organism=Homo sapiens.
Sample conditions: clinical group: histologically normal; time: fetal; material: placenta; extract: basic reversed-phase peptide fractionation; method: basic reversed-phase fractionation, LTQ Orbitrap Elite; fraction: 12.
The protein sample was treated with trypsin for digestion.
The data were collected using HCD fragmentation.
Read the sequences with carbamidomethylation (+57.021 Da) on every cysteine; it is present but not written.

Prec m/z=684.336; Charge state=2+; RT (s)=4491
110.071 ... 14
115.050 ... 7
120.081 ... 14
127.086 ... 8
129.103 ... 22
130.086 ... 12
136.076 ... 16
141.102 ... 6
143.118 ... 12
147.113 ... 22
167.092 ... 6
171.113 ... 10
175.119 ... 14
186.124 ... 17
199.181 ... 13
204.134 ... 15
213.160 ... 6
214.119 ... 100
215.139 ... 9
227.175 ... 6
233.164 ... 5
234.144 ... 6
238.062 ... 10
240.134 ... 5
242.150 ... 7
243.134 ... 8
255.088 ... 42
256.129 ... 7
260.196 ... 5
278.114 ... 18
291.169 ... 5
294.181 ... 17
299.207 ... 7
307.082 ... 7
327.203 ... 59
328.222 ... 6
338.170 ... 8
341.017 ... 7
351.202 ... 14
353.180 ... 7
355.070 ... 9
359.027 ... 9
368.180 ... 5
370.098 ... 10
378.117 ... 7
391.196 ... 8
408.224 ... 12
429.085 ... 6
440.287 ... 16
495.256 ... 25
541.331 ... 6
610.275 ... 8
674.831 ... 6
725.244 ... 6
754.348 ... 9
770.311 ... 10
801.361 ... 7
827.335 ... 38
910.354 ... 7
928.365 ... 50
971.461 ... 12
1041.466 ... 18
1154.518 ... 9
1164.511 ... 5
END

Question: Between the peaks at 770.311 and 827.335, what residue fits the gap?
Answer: Spacing 57.024 -> glycine (G), residue mass 57.021.

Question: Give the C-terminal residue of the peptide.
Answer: Lysine, symbol K.

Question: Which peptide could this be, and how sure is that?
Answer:
  [Carbamyl]-AVLITGCDSGFGK | confident, 99%

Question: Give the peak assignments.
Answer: {"115.050": "b1", "120.081": "Imm-F", "129.103": "y1-18", "130.086": "y1-17", "147.113": "y1", "186.124": "a2", "199.181": "int(LI-28)", "204.134": "y2", "213.160": "int(VL)", "214.119": "b2", "215.139": "int(IT)", "227.175": "int(LI)", "299.207": "a3", "327.203": "b3", "328.222": "int(LIT)", "351.202": "y3", "391.196": "y4-17", "408.224": "y4", "440.287": "b4", "495.256": "y5", "541.331": "b5", "770.311": "y7", "827.335": "y8", "1041.466": "y10"}